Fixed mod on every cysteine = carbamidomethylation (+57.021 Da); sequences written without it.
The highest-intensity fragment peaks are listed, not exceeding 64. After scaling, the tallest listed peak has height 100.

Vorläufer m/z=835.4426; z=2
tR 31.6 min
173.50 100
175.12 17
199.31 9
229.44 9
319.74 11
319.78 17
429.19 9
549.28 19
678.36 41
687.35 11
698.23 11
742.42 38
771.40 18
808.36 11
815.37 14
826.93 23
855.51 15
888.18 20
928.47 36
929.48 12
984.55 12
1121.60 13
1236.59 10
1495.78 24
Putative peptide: KGEPHHELPPGSTKR (confidence 99%)
PTMs: none | Elemental formula: C72H116N24O22 | Precursor error: +0.6 ppm | Bonds covered: 7 of 14 | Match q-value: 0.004 | Precursor neutral mass: 1668.871 Da | Order not shown by the fragments: G2-E3, P4-H5, P9-K14
Explained peaks: 175.12 -> y1 +R | 742.42 -> y7 | 855.51 -> y8 +L | 984.55 -> y9 +E | 1121.60 -> y10 +H | 678.36 -> y12 2+ +PH | 771.40 -> y14 2+ +GE | 549.28 -> b5 | 815.37 -> b7 +HE | 928.47 -> b8 +L | 1495.78 -> b14 | 826.93 -> prec-NH3 2+

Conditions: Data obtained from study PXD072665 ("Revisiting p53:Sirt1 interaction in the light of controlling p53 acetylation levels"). In terms of species, the sample is from Homo sapiens. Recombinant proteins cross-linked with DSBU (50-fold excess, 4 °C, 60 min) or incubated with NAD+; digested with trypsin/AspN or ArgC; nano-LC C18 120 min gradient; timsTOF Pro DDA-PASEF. Conditions of this sample: material: recombinant acetylated p53 with Sirt1; genotype: p53 wild type (tetrameric), acetylated by p300; treatment: Sirt1 deacetylation with NAD+; time: 0 min after Sirt1 addition; extract: ArgC digest. The proteins had been digested by trypsin. MS/MS fragmentation: HCD.